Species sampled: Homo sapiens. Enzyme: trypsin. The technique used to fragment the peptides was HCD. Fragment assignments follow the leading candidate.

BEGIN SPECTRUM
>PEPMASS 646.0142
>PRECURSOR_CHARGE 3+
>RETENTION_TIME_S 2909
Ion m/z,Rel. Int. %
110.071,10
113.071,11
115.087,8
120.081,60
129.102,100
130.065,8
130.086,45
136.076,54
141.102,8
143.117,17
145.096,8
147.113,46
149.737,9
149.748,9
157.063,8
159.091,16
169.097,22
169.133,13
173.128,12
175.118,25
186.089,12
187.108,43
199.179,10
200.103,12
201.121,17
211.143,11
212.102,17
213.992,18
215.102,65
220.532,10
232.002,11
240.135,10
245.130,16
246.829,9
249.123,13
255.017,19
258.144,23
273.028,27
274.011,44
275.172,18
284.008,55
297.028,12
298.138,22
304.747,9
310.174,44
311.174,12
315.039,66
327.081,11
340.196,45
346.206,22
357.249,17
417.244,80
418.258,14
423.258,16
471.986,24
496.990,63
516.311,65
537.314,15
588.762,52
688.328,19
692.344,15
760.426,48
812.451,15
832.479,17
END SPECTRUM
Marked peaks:
  147.113 y1 +K
  275.172 y2 +Q
  346.206 y3 +A
  417.244 y4 +A
  516.311 y5 +V
  760.426 y7 +LM
  215.102 b2 +VD
  129.102 y1-H2O
  130.086 y1-NH3
  258.144 y2-NH3
  187.108 a2
  340.196 internal PNK
  120.081 Imm-F
Leading candidate: VDVPNKFGFTALMVAAQK - probable, 90%
Mods: none; Formula: C89H142N22O24S; Calculated monoisotopic mass: 1935.0288 Da; Intensity explained: 40%; Cleavages seen: 7 of 17